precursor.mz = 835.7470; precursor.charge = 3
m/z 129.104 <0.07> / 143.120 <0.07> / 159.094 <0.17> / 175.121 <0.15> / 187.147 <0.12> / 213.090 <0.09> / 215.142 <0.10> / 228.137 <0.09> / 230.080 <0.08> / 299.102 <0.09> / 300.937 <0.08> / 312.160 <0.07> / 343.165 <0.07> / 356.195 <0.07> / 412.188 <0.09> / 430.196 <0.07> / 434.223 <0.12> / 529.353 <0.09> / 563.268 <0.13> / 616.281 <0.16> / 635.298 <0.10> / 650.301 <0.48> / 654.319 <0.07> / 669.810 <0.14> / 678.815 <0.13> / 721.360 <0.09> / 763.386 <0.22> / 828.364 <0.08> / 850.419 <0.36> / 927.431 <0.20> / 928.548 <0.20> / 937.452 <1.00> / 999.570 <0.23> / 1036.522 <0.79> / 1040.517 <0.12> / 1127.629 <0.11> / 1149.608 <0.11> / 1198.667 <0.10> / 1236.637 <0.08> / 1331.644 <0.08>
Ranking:
- WGKDEPDVLNDSIVSSLSEMQR: 99%
Molecular formula: C106H169N29O39S; Matched intensity: 76%; Bonds covered: 14 of 21; Precursor neutral mass: 2504.219 Da; Order not shown by the fragments: W1-E5, P6-D7, N10-D11, M20-Q21
Assignments:
m/z 129.104 <0.07> = unknown / 143.120 <0.07> = unknown / 159.094 <0.17> = Imm-W / 175.121 <0.15> = y1 / 187.147 <0.12> = unknown / 213.090 <0.09> = internal PD / 215.142 <0.10> = unknown / 228.137 <0.09> = internal LN / 230.080 <0.08> = internal ND / 299.102 <0.09> = unknown / 300.937 <0.08> = unknown / 312.160 <0.07> = internal PDV / 343.165 <0.07> = internal LND / 356.195 <0.07> = unknown / 412.188 <0.09> = unknown / 430.196 <0.07> = internal GKDE / 434.223 <0.12> = y3 / 529.353 <0.09> = unknown / 563.268 <0.13> = y4 / 616.281 <0.16> = b5 / 635.298 <0.10> = b11^2 / 650.301 <0.48> = y5 / 654.319 <0.07> = internal PDVLND / 669.810 <0.14> = b12-H2O^2 / 678.815 <0.13> = b12^2 / 721.360 <0.09> = unknown / 763.386 <0.22> = y6 / 828.364 <0.08> = b7 / 850.419 <0.36> = y7 / 927.431 <0.20> = b8 / 928.548 <0.20> = unknown / 937.452 <1.00> = y8 / 999.570 <0.23> = unknown / 1036.522 <0.79> = y9 / 1040.517 <0.12> = b9 / 1127.629 <0.11> = unknown / 1149.608 <0.11> = y10 / 1198.667 <0.10> = unknown / 1236.637 <0.08> = y11 / 1331.644 <0.08> = unknown
Probable second peptide in the scan: TLEEAQAGDNIGALLR, 2+, precursor 835.95. Ions: b2 215.142, y5 529.353, y10 999.570, y11 1127.629, y12 1198.667

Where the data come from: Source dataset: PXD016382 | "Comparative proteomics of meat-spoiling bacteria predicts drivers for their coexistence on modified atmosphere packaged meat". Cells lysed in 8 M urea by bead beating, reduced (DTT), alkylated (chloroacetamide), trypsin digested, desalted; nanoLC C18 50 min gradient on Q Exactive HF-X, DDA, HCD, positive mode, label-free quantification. Conditions of this sample: material: bacterial cells; medium: meat simulation medium; time: exponential growth phase. Digestion enzyme: trypsin. Spectra were acquired by HCD fragmentation; the instrument was Q Exactive HF-X.